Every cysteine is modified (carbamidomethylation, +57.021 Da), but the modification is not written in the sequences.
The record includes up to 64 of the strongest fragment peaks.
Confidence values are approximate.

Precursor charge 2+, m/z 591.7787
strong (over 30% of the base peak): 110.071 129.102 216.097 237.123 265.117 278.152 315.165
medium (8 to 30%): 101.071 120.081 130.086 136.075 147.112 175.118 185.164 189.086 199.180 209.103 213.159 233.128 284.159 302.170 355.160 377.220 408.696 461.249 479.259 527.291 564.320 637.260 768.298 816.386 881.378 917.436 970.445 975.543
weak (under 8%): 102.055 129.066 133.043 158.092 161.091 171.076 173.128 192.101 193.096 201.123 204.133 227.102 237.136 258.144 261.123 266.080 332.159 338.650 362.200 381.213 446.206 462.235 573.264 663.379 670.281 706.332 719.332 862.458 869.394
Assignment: TSLIMGSCEGK, confident, 99%
Modified residues: only the fixed ones
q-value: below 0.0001
Residues whose order the peaks leave open: T1-S2, G6-E9
Peaks accounted for: 102.055 immonium E; 129.102 y1-H2O; 130.086 y1-NH3; 133.043 immonium C(cam); 147.112 y1; 161.091 a2; 171.076 b2-H2O; 189.086 b2; 204.133 y2; 284.159 b3-H2O; 302.170 b3; 315.165 y3-H2O; 637.260 y6; 768.298 y7; 881.378 y8

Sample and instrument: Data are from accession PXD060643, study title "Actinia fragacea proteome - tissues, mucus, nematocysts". The sample comes from Actinia fragacea. Sample conditions: material: nematocysts; extract: SDT buffer protein extract, trypsin digest. The peptides come from proteins digested with trypsin. Instrument = Q Exactive HF.